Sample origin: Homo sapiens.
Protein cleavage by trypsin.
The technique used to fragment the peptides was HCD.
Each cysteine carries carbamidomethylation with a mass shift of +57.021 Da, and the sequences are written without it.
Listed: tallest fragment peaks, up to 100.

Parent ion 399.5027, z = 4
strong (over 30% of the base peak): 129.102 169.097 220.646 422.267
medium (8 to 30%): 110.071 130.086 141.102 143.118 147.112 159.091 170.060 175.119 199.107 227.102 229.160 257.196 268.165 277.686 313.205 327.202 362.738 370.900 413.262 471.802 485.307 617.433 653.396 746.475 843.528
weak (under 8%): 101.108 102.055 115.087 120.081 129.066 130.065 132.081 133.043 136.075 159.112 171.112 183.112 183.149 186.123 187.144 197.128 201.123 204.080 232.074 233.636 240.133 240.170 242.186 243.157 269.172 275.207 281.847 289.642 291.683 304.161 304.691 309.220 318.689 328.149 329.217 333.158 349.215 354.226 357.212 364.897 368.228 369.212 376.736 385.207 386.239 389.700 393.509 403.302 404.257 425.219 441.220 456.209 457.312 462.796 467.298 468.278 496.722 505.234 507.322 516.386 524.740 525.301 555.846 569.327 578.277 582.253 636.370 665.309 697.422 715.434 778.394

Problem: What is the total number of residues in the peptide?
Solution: 14 residues long.

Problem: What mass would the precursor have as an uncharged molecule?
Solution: That works out to 1593.982 Da: (m/z − 1.00728) × 4.

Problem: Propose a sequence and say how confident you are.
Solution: KKEVPAVPETLKKK (high, 99%)

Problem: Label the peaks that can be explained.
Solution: 101.108 (a_1), 102.055 (imm E), 129.102 (b_2²⁺), 130.086 (y_1-NH3), 141.102 (int PA-CO), 143.118 (int AV-CO), 147.112 (y_1), 169.097 (int PA), 171.112 (int AV), 197.128 (int VP), 199.107 (int PE-CO), 227.102 (int PE), 240.170 (b_2-NH3), 242.186 (int LK), 243.157 (b_4²⁺), 257.196 (b_2), 268.165 (int VPA), 275.207 (y_2), 281.847 (y_7³⁺), 291.683 (b_5²⁺), 309.220 (y_5²⁺), 318.689 (b_6-NH3²⁺), 327.202 (b_6²⁺), 328.149 (int PET), 357.212 (int KEV), 368.228 (b_3-H2O), 369.212 (b_3-NH3), 370.900 (y_10³⁺), 376.736 (b_7²⁺), 386.239 (b_3), 403.302 (y_3), 413.262 (y_7-H2O²⁺), 422.267 (y_7²⁺), 457.312 (a_4), 462.796 (y_8-H2O²⁺), 467.298 (b_4-H2O), 468.278 (b_4-NH3), 471.802 (y_8²⁺), 485.307 (b_4), 507.322 (y_9²⁺), 516.386 (y_4), 555.846 (y_10²⁺), 569.327 (int PETLK), 617.433 (y_5), 636.370 (b_6-NH3), 653.396 (b_6), 697.422 (int PETLKK), 746.475 (y_6), 843.528 (y_7)

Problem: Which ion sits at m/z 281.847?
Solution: It is y_7³⁺ at m/z 281.847: the last 7 residues (PETLKKK), charge 3+.

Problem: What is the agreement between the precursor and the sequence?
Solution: Against the calculated m/z of 399.5027, the error is -0.1 ppm.